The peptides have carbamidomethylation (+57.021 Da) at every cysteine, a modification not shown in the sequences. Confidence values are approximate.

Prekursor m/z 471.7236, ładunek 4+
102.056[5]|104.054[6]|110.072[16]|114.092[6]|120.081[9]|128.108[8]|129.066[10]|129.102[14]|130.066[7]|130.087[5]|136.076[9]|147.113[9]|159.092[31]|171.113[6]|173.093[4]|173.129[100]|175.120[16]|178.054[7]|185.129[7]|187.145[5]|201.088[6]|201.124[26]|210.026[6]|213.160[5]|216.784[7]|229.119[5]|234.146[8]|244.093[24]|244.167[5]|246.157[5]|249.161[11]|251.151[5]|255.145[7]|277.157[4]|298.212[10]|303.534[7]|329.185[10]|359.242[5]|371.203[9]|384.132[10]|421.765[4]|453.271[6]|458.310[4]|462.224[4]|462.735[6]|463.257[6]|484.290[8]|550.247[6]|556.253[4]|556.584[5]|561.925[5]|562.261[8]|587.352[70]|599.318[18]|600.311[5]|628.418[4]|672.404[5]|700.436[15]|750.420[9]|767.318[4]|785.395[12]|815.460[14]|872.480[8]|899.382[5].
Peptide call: SLMDHLGSGSNWDLHSK
P(correct): 90%
Mods: none | Chemical formula: C80H122N24O27S | Calculated monoisotopic mass: 1882.8632 Da | Error: +1.1 ppm | Explained intensity: 42% | Cleavages seen: 7 of 16 | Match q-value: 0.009 | Precursor neutral mass: 1882.865 Da
Ions assigned:
ion	m/z
immonium M	104.054
immonium H	110.072
y1-H2O	129.102
y1-NH3	130.087
y1	147.113
immonium W	159.092
a2	173.129
b2	201.124
y2	234.146
y3	371.203
int MDH	384.132
y4	484.290
b11 2+	550.247
y15 3+	561.925
y15 3+ isotope	562.261
y5	599.318
y6	785.395

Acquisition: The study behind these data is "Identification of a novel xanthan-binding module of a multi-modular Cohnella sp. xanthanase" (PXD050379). Source species: Cohnella sp. Experimental condition: strain: 56 VKM B-36720; genome: JAZDQE000000000; material: culture supernatant (secretome); extract: in-gel tryptic digest. Protein digestion was performed with trypsin. For these measurements the instrument was Q Exactive HF and fragmentation was done by HCD.